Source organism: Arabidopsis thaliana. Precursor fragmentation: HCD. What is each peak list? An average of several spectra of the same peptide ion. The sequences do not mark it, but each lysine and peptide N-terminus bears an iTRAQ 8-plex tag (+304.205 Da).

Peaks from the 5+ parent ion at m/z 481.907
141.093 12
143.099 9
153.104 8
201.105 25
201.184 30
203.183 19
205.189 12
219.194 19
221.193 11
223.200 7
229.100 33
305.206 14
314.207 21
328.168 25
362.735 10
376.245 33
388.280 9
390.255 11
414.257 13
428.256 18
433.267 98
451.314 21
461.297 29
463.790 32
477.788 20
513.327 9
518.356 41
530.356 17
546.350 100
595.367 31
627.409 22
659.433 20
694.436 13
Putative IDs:
1. AGLIPPKPMVVVGSK | 0.99
Modifications: only the fixed ones; Molecular formula: C90[13C]21H193N26[15N]3O26S; Explained intensity: 62%; Bonds covered: 7 of 14; Protein: Small ribosomal subunit protein bS16cy (RPS16-1, O65686); Taxon: Arabidopsis thaliana; Residues whose order the peaks leave open: P5-V11, G13-S14
Marked peaks:
mz,ion
451.314,y1
595.367,y3
694.436,y4
376.245,b1
433.267,b2
546.350,b3
659.433,b4
518.356,a3
201.105,internal PM-CO
229.100,internal PM
328.168,internal PMV
530.356,internal PK
627.409,internal PPK
305.206,intact tag